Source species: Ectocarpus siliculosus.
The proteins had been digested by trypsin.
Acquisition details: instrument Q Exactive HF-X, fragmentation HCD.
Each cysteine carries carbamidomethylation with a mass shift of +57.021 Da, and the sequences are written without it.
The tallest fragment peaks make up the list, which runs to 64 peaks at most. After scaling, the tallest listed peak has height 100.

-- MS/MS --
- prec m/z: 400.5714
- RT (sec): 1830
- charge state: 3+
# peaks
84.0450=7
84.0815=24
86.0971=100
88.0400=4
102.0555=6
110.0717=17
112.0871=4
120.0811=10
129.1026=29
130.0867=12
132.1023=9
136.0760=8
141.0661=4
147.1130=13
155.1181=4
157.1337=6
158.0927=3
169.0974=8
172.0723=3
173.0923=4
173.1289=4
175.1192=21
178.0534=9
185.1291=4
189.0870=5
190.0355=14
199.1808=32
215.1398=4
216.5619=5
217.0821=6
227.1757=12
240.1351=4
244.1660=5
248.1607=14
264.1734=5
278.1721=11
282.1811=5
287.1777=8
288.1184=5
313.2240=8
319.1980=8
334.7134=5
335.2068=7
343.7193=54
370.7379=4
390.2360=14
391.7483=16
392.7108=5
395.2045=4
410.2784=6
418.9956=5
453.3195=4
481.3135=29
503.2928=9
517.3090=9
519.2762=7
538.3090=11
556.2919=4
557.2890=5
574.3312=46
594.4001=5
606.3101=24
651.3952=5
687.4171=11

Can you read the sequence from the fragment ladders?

The precursor ion (m/z 400.5714, charge 3+) has a neutral mass of 1198.692 Da.

The y series is read from the C-terminus and starts from water plus a proton (19.018):
y1 147.1130: +128.0952 = K
y2 248.1607: +101.0477 = T
y3 319.1980: +71.0373 = A
y4 390.2360: +71.0380 = A
y5 519.2762: +129.0402 = E
y6 606.3101: +87.0339 = S
Going from the last y ion to the whole peptide (MH+): 593.39 = a gap, not read here

The b series is read from the N-terminus and starts from a proton (1.007):
b 313.2240: +312.2167 = possibly R + R
b 410.2784: +97.0544 = P
b 481.3135: +71.0351 = A
b 594.4001: +113.0866 = L/I

That gives {312.2167}PALSEAATK; these steps do not settle the rest. Mass does not tell L from I, so L stands for either.

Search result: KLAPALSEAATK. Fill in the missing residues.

312.2167 = KLA (calculated 312.216)
Peptide mass: 1198.692 Da (calculated).

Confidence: secure
Fragment matches:
* 84.05 = E-H2O immonium
* 84.08 = K-NH3 immonium
* 86.10 = L/I immonium
* 102.06 = E immonium
* 129.10 = y1-H2O
* 130.09 = y1-NH3
* 147.11 = y1
* 240.14 = int. APA
* 248.16 = y2
* 282.18 = int. LAP
* 288.12 = int. SEA
* 313.22 = b3
* 319.20 = y3
* 390.24 = y4
* 410.28 = b4
* 453.32 = a5
* 481.31 = b5
* 519.28 = y5
* 594.40 = b6
* 606.31 = y6